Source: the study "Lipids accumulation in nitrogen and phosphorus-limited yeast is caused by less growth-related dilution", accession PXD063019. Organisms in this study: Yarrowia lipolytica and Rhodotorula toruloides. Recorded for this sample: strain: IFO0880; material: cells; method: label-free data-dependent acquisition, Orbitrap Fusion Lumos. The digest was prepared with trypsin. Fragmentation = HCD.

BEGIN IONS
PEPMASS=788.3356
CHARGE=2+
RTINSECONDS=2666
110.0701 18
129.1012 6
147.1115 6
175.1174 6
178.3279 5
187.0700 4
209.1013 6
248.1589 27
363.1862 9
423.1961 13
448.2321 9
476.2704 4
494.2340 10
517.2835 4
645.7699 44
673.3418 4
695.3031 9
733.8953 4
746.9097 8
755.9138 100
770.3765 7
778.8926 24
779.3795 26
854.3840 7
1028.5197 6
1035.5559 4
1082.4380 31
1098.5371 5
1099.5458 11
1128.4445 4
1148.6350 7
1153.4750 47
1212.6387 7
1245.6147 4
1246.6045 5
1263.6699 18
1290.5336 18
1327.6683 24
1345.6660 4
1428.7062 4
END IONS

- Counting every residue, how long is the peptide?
  13 residues in total.

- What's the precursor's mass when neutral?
  The m/z less the proton mass (1.00728), all multiplied by 2, is 1574.657 Da.

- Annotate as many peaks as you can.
  110.0701 -> imm(H); 175.1174 -> y1; 187.0700 -> b2; 423.1961 -> b4; 448.2321 -> y4; 494.2340 -> b5; 645.7699 -> y10²⁺; 695.3031 -> y11²⁺; 854.3840 -> y7; 1082.4380 -> y8; 1128.4445 -> b9; 1153.4750 -> y9; 1290.5336 -> y10

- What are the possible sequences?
  DAVHAC(nem)YQDMAAR
Probability correct: 99%
Close rivals: none

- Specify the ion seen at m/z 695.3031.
  The m/z 695.3031 peak is y11²⁺, meaning the last 11 residues (VHACYQDMAAR), charge 2+.

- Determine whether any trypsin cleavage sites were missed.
  Zero missed sites.

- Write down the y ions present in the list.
  y1, y4, y7, y8, y9, y10 and y11.

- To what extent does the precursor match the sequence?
  With a calculated m/z of 788.3376, the error comes to -2.5 ppm.